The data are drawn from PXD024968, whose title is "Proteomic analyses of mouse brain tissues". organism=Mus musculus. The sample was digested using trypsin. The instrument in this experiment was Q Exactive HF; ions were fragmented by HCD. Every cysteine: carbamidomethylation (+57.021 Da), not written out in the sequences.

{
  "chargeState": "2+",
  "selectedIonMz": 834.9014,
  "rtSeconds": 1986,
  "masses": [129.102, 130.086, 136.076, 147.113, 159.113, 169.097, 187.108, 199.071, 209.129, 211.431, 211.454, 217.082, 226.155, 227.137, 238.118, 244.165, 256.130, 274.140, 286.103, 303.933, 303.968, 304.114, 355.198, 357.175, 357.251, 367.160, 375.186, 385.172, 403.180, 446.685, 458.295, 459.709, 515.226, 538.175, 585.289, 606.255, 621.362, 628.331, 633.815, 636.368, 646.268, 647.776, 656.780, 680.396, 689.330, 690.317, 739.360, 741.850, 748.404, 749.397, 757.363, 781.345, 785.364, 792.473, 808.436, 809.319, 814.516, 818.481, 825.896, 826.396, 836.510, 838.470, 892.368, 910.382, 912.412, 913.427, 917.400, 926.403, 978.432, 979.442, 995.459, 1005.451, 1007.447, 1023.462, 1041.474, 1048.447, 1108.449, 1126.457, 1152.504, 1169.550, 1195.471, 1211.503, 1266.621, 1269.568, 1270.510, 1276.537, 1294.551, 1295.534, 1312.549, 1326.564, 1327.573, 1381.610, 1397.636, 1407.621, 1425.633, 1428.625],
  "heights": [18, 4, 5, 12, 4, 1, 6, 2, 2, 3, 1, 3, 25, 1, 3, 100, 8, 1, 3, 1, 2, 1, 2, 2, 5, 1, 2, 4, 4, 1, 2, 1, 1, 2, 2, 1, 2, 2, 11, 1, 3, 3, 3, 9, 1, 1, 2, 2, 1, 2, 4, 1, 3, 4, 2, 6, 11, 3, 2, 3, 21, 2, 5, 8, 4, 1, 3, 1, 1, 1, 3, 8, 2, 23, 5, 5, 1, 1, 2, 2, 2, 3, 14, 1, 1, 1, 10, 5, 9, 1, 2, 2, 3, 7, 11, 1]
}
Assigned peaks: 147.11 is y1 +K | 244.17 is y2 +P | 357.25 is y3 +I | 458.30 is y4 +T | 621.36 is y5 +Y | 1041.47 is y8 +ECM | 1169.55 is y9 +K | 585.29 is y9++ | 1266.62 is y10 +P | 633.82 is y10++ | 741.85 is y12++ +SE | 785.36 is y13++ +S | 187.11 is b2 +VS | 274.14 is b3 +S | 403.18 is b4 +E | 628.33 is b6 +PK | 757.36 is b7 +E | 917.40 is b8 +C | 1048.45 is b9 +M | 1211.50 is b10 +Y | 606.26 is b10++ | 1312.55 is b11 +T | 656.78 is b11++ | 1425.63 is b12 +I | 129.10 is y1-H2O | 130.09 is y1-NH3 | 226.16 is y2-H2O | 227.14 is y2-NH3 | 1023.46 is y8-H2O | 689.33 is y11-H2O++ | 169.10 is b2-H2O | 256.13 is b3-H2O | 385.17 is b4-H2O | 739.36 is b7-H2O | 1294.55 is b11-H2O | 1295.53 is b11-NH3 | 647.78 is b11-H2O++ | 1407.62 is b12-H2O | 159.11 is a2 | 375.19 is a4 | 1397.64 is a12 | 825.90 is p-H2O++ | 826.40 is p-NH3++ | 199.07 is internal SE-H2O | 217.08 is internal SE | 286.10 is internal SSE-H2O | 304.11 is internal SSE | 355.20 is internal EPK | 515.23 is internal PKEC | 646.27 is internal PKECM | 136.08 is Imm-Y
Likeliest peptide: VSSEPKECMYTIPK - firm, 99%
Calculated monoisotopic mass: 1667.7899 Da; Precursor mass error: -1.0 ppm; Explained intensity: 73%; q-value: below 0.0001; Protein: Titin (Ttn, A2ASS6); Protein positions: 18056-18069; Residues the ladder does not order: none